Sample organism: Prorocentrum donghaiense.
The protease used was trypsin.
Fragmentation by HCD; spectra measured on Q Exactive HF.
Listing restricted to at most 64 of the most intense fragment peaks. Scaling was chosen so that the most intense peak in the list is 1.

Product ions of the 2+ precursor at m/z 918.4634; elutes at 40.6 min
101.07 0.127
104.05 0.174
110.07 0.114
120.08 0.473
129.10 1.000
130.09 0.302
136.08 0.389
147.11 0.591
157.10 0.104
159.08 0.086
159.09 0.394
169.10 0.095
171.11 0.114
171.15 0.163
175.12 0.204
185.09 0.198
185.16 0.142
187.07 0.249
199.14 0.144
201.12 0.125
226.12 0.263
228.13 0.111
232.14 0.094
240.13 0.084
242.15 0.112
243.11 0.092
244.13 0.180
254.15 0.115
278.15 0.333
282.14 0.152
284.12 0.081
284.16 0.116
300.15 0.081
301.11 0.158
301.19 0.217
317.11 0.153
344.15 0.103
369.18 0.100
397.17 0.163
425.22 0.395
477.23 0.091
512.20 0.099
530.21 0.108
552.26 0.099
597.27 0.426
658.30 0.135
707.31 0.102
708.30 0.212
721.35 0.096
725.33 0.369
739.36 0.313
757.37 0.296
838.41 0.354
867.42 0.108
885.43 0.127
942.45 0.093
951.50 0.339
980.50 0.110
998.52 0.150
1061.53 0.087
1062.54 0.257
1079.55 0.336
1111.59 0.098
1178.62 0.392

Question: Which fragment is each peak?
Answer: y1 147.11 | y2 278.15 | y3 425.22 | y5 597.27 | y6 725.33 | y7 838.41 | y8 951.50 | y9 1079.55 | y10 1178.62 | b2 187.07 | b3 300.15 | b5 530.21 | b6 658.30 | b7 757.37 | b8 885.43 | b9 998.52 | b10 1111.59 | y1-H2O 129.10 | y1-NH3 130.09 | y6-H2O 707.31 | y6-NH3 708.30 | y9-H2O 1061.53 | y9-NH3 1062.54 | b3-H2O 282.14 | b4-H2O 397.17 | b5-H2O 512.20 | b7-H2O 739.36 | b8-H2O 867.42 | b9-H2O 980.50 | a2 159.08 | int. GL 171.11 | int. VQ 228.13 | int. QL 242.15 | int. DK 244.13 | int. QGD 301.11 | int. LDD 344.15 | immonium Q 101.07 | immonium M 104.05 | immonium F 120.08

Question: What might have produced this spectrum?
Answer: EGLDDKVQLIQGDFMK (confidence 0.99)

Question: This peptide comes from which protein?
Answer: Methyltransferase (PCOR1329_LOCUS43456, A0ABN9TYW1, Prorocentrum cordatum), residues 188 to 203.

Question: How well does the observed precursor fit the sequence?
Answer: With a calculated m/z of 918.4640, the error comes to -0.7 ppm.